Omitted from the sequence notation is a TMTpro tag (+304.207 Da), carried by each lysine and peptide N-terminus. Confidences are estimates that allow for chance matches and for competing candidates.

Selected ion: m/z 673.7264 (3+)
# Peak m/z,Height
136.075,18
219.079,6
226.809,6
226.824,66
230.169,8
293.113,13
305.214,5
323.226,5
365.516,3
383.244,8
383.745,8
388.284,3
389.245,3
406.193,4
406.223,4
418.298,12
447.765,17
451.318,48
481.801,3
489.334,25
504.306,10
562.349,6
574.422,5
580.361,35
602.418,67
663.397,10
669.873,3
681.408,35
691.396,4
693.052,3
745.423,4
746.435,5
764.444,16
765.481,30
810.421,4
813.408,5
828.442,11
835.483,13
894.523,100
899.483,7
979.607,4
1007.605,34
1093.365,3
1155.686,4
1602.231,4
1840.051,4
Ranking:
  LAIYELLAM[Oxidation]TEK - firm
Modifications: oxidation on M9 | Formula: C80[13C]14H157N15[15N]4O26S | Monoisotopic mass: 2018.1619 Da | Precursor mass error: -2.2 ppm | Matched intensity: 73% | Backbone bonds with an ion: 11 of 11 | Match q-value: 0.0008 | Organism: Bdellovibrio bacteriovorus | Measured neutral mass: 2018.157 Da | Residues whose order the peaks leave open: none
Fragment assignments: 136.075 [imm Y]; 219.079 [AM[Oxidation] internal]; 293.113 [YE internal]; 305.214 [tag ion]; 406.193 [IYE internal]; 418.298 [b1]; 451.318 [y1]; 489.334 [b2]; 562.349 [y2-H2O]; 574.422 [a3]; 580.361 [y2]; 602.418 [b3]; 663.397 [y3-H2O]; 681.408 [y3]; 764.444 [y4-CH4SO]; 765.481 [b4]; 828.442 [y4]; 835.483 [y5-CH4SO]; 894.523 [b5]; 899.483 [y5]; 979.607 [a6]; 1007.605 [b6]

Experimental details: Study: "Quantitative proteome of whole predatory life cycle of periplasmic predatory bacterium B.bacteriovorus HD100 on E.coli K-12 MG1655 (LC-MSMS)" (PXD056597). The sample comes from Bdellovibrio bacteriovorus HD100. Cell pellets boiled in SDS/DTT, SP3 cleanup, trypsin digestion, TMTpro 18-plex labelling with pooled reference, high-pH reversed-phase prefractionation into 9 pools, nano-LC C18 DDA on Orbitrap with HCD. Recorded for this sample: strain: HD100 and K-12 MG1655; material: cell pellet; genotype: wild type; medium: Ca/HEPES buffer. Proteolysis was carried out with trypsin. Spectra were acquired on Orbitrap Fusion Lumos.